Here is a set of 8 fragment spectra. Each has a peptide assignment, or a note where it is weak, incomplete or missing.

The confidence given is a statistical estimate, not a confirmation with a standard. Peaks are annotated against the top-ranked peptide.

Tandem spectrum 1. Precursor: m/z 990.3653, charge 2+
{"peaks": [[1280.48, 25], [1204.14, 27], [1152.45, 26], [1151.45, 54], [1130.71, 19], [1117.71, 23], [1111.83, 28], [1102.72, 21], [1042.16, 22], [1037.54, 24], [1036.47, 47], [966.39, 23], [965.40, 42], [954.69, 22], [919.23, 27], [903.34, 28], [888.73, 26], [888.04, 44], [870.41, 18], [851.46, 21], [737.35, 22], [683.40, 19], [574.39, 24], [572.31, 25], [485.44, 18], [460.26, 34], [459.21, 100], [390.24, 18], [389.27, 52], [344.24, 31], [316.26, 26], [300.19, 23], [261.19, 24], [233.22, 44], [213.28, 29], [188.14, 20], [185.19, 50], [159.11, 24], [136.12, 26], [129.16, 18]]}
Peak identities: immonium Y (136.12), a2+ (316.26), b2+ (344.24), b3+ (459.21), b4+ (572.31), y4+ (574.39), b5-NH3+ (683.40), y5+ (737.35), y6+ (965.40), y6+ isotope (966.39), y7+ (1036.47), y7+ isotope (1037.54), y8+ (1151.45), y8+ isotope (1152.45), y9+ (1280.48)
Top candidate: DC[+125.0477]DLQEDAC[+125.0477]YNC[+125.0477]GR
Estimated probability: 90%
Protein: CCHC-type zinc finger nucleic acid binding protein (CNBP, P62633)
Observed mass: 1978.716 Da

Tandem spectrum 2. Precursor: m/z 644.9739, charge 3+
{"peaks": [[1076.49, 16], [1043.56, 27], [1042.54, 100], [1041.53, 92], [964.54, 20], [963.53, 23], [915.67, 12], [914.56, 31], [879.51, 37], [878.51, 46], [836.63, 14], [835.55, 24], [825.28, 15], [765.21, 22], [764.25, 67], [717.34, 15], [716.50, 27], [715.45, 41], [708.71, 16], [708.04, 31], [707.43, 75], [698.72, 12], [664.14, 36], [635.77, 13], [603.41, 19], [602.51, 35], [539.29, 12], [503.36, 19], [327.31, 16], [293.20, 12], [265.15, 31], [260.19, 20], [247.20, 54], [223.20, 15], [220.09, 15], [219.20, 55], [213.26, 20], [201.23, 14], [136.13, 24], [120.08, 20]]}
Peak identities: immonium Y (136.13), y2+ (260.19), a2+ (265.15), b2+ (293.20), y10++ (635.77), y11++ (664.14), y12++ (707.43), y13++ (764.25), y6+ (825.28), y8+ (1041.53)
Top candidate: EYLLSGDISEAEHC[+125.0477]LK via the M+1 peak
Estimated probability: 85%
Protein: Programmed cell death protein 4 (PDCD4, Q53EL6)
Observed mass: 1931.900 Da (M+1 peak)

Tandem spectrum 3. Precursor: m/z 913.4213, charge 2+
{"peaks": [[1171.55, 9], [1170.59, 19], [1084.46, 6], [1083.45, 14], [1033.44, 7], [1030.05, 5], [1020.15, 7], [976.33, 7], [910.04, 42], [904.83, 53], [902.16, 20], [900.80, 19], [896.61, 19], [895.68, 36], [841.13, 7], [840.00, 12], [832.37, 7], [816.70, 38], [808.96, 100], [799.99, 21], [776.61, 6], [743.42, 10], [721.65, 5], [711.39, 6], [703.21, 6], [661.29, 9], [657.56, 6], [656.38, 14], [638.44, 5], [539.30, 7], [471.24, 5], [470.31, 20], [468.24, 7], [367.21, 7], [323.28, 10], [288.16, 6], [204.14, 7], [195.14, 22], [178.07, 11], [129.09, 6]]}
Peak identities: y1-H2O+ (129.09), b2-NH3+ (178.07), b2+ (195.14), y2+ (204.14), b3+ (323.28), y3+ (367.21), y4+ (468.24), b4+ (470.31), b4+ isotope (471.24), b6-H2O+ (638.44), b6+ (656.38), b6+ isotope (657.56), y7+ (711.39), b7+ (743.42), y16++ (816.70), precursor-H2O++ (904.83), y11+ (1083.45), y11+ isotope (1084.46), y12+ (1170.59), y12+ isotope (1171.55)
Top candidate: GHKFSVSGEGEGDATYGK
Estimated probability: 99%
Precursor mass error: +0.1 ppm
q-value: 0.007
Protein: Green fluorescent protein (GFP, P42212)
Observed mass: 1824.828 Da

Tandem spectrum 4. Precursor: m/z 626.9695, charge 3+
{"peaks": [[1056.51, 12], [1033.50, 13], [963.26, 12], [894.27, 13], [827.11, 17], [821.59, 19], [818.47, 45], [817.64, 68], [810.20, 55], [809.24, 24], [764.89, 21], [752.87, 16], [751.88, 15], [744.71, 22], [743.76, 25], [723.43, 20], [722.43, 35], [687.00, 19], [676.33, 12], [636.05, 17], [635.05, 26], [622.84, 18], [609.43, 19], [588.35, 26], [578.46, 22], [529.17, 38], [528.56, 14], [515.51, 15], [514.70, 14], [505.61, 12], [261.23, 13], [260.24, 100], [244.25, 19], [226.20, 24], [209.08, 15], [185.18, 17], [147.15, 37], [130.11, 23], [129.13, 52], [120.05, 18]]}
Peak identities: immonium F (120.05), y1-H2O+ (129.13), y1+ (147.15), b2-H2O+ (226.20), b2+ (244.25), y2+ (260.24), b8++ (529.17), b9++ (578.46), y14+++ (588.35), y5+ (609.43), b10++ (635.05), y11++ (687.00), y6+ (722.43), y6+ isotope (723.43), b12++ (751.88), y13++ (817.64), y7+ (821.59), b8+ (1056.51)
Top candidate: DKFNEC[+125.0477]GHVLYADIK via the M+2 peak
Estimated probability: 90%
Protein: Heterogeneous nuclear ribonucleoprotein M (HNRNPM, P52272)
Observed mass: 1877.887 Da (M+2 peak)

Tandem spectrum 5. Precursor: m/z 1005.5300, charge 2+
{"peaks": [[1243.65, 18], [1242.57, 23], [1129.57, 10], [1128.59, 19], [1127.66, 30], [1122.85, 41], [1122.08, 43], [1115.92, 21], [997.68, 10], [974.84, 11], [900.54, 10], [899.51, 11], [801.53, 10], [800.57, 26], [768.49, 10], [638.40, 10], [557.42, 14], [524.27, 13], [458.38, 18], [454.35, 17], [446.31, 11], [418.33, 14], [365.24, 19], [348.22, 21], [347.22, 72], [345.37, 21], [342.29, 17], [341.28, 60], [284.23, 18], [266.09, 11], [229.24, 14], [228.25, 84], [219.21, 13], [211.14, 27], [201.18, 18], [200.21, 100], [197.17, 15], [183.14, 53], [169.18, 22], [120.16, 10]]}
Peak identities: a2+ (200.21), b2-NH3+ (211.14), b2+ (228.25), b3+ (341.28), y3+ (345.37), b4+ (454.35), y4+ (458.38), b5-NH3+ (524.27), y5+ (557.42), b6-NH3+ (638.40), b7+ (768.49), y7+ (800.57), y7+ isotope (801.53), y8+ (899.51), y9+ (1127.66), y9+ isotope (1128.59), y10+ (1242.57), y10+ isotope (1243.65)
Top candidate: LNIISNLDC[+125.0477]VNEVIGIR
Estimated probability: 90%
Observed mass: 2009.045 Da

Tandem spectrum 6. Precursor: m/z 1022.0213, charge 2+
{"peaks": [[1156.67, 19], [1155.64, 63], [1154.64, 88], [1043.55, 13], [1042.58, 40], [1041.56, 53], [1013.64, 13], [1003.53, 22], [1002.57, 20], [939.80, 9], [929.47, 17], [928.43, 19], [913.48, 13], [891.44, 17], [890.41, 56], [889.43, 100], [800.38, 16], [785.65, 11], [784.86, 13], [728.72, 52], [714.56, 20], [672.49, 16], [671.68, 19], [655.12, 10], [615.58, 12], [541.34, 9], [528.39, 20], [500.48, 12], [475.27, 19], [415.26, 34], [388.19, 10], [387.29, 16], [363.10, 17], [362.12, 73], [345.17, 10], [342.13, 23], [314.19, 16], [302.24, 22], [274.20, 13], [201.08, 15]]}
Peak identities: y2+ (362.12), y2+ isotope (363.10), y3+ (475.27), b5+ (541.34), b12++ (655.12), b13++ (728.72), y7+ (889.43), y7+ isotope (890.41), b8+ (928.43), y8+ (1002.57), b9+ (1041.56), b9+ isotope (1042.58), b10+ (1154.64), b10+ isotope (1155.64)
Top candidate: LKGIEEEEILPGFILC[+125.0477]D
Estimated probability: 90%
Observed mass: 2042.028 Da

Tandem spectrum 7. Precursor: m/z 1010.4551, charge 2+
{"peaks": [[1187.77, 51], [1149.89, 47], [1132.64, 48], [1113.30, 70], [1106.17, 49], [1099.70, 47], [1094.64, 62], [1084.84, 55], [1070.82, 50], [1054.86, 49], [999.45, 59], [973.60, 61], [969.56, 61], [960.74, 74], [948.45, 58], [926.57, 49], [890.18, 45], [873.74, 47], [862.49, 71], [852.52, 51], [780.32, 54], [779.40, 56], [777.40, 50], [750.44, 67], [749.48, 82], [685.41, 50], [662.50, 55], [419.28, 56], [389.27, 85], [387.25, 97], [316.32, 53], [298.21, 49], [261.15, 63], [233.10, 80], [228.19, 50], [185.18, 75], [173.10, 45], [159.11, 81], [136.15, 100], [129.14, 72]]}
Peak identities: y1-H2O+ (129.14), immonium W (159.11), b2-H2O+ (298.21), b2+ (316.32), b3+ (387.25), y4+ (419.28), y6+ (662.50), y7+ (749.48), y16++ (852.52), y8+ (862.49)
Top candidate: SC[+125.0477]AAAGTEC[+125.0477]LISGWGNTK via the M+1 peak
Estimated probability: 70%
Observed mass: 2018.896 Da (M+1 peak)

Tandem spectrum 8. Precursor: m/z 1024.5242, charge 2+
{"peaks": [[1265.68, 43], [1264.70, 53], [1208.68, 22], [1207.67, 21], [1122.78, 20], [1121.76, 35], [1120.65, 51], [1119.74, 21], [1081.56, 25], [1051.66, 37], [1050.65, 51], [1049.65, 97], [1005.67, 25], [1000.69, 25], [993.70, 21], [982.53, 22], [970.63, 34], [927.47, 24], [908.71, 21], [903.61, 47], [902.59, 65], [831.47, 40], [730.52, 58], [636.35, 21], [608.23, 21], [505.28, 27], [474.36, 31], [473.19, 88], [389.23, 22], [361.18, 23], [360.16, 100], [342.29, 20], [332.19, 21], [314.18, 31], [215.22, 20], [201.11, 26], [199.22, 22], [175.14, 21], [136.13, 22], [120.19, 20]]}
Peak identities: immonium F (120.19), immonium Y (136.13), y1+ (175.14), a2+ (332.19), b2+ (360.16), b2+ isotope (361.18), b3+ (473.19), b3+ isotope (474.36), a4+ (608.23), b4+ (636.35), y6+ (730.52), y7+ (831.47), y8+ (902.59), y8+ isotope (903.61), b7+ (927.47), y9+ (1049.65), y9+ isotope (1050.65), y10+ (1120.65), y10+ isotope (1121.76), y11+ (1207.67), y12+ (1264.70), y12+ isotope (1265.68)
Top candidate: MC[+125.0477]LYFGSAFATPFLVVR via the M+1 peak
Estimated probability: 90%
Protein: Cytochrome c oxidase subunit 7C, mitochondrial (COX7C, P15954)
Observed mass: 2047.034 Da (M+1 peak)

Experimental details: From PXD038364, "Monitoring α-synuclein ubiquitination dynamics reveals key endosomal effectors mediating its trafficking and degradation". Derived from Homo sapiens. Proteolysis: trypsin. MS2 resolution: low (0.5 m/z tolerance).